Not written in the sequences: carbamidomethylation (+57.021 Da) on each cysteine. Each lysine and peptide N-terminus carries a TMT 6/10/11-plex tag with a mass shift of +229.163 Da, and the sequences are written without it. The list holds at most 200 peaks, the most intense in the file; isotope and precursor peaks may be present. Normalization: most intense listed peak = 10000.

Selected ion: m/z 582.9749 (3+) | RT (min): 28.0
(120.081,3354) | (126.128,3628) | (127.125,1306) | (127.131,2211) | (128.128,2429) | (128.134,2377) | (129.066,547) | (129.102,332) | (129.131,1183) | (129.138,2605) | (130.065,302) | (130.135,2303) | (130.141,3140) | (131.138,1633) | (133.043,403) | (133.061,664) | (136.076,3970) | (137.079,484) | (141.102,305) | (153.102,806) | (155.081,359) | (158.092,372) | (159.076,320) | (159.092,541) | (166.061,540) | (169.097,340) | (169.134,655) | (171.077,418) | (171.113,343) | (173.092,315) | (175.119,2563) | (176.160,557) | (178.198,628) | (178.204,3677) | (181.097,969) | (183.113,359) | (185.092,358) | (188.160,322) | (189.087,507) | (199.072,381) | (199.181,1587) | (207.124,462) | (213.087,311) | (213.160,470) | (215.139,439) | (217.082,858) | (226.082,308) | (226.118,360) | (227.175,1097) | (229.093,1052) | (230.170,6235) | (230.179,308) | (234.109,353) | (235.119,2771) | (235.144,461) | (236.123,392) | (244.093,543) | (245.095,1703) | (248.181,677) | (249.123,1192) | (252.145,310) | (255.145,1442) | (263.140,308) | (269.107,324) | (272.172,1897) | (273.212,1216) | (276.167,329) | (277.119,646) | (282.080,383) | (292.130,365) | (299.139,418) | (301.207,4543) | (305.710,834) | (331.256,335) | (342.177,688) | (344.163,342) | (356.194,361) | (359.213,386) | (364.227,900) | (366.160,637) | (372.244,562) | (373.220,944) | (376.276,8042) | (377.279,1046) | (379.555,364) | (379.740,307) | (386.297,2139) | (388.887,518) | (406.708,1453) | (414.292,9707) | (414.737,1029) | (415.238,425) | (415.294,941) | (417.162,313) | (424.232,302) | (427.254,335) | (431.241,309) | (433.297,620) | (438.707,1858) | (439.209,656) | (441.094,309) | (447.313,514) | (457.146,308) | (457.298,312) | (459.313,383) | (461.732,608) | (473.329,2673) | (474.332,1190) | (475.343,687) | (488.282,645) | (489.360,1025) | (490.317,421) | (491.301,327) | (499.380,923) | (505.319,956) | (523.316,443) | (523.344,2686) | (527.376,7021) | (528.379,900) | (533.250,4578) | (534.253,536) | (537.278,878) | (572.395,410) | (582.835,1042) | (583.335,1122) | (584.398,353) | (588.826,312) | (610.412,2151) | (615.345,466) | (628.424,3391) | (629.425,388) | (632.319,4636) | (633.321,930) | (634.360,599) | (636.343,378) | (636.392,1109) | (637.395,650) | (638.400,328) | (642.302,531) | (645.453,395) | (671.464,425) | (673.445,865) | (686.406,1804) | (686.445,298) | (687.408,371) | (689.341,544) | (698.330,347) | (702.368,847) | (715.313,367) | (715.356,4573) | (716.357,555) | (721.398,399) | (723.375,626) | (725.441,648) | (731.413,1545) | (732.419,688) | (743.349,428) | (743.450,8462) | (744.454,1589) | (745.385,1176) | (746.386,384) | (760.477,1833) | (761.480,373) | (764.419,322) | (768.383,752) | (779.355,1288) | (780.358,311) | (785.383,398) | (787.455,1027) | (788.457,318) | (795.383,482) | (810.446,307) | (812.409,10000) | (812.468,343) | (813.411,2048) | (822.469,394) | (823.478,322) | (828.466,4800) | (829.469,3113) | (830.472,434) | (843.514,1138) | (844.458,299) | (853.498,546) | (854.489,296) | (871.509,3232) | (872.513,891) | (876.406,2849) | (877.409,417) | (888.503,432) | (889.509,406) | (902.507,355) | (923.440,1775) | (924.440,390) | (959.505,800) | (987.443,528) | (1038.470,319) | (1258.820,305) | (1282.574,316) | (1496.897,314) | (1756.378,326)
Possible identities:
* AILTDQPM(+15.99)VCTPR, 99%
PTMs: oxidation on M8
Formula: C71[13C]4H128N19[15N]O23S2
Monoisotopic mass: 1745.9007 Da
Share of listed intensity explained: 56%
Organism: Mus musculus
Order taken from the database: none
Annotation:
812.409  y7-CH4SO
414.292  b2
743.450  b5
527.376  b3
230.170  intact tag
632.319  y5
533.250  y4
715.356  y6-CH4SO
301.207  b1
126.128  tag reporter
628.424  b4
871.509  b6
130.141  tag reporter
876.406  y7
129.138  tag reporter
175.119  y1
128.128  tag reporter
128.134  tag reporter
130.135  tag reporter
127.131  tag reporter
610.412  b4-H2O
386.297  a2
813.411  y7-CH4SO isotope
272.172  y2
438.707  y7^2
245.095  internal-PM(+15.99)
131.138  tag reporter
744.454  b5 isotope
199.181  internal-IL-CO
406.708  y7-CH4SO^2
255.145  y2-NH3
127.125  tag reporter
779.355  y6
273.212  a1
129.131  tag reporter
843.514  a6
227.175  internal-IL
373.220  y3
415.294  b2 isotope
633.321  y5 isotope
499.380  a3
528.379  b3 isotope
872.513  b6 isotope
217.082  internal-TD
439.209  y7^2 isotope
725.441  b5-H2O
716.357  y6-CH4SO isotope
853.498  b6-H2O
244.093  internal-DQ
534.253  y4 isotope
987.443  y8-NH3
189.087  internal-TD-CO
215.139  internal-LT
877.409  y7 isotope
133.043  imm C(cam)
629.425  b4 isotope
199.072  internal-TD-H2O
158.092  y1-NH3
356.194  y3-NH3
226.118  internal-QP
344.163  internal-PM(+15.99)V
780.358  y6 isotope
854.489  b6-NH3

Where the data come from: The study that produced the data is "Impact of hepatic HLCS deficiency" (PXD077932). Sample: Mus musculus. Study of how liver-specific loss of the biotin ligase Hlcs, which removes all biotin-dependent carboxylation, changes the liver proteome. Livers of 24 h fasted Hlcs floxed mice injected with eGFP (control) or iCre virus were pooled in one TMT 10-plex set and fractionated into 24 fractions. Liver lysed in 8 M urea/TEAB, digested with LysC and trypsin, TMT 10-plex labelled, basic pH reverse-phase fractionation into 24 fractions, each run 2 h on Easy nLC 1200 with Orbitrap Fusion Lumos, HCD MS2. Recorded for this sample: run type: fraction series; material: liver; genotype: Hlcs floxed; time: 24 h fasted; tmt mix: eGFP-injected control and iCre-injected Hlcs liver knockout; fraction: 1. Protease: trypsin. Measured on Orbitrap Fusion Lumos (HCD).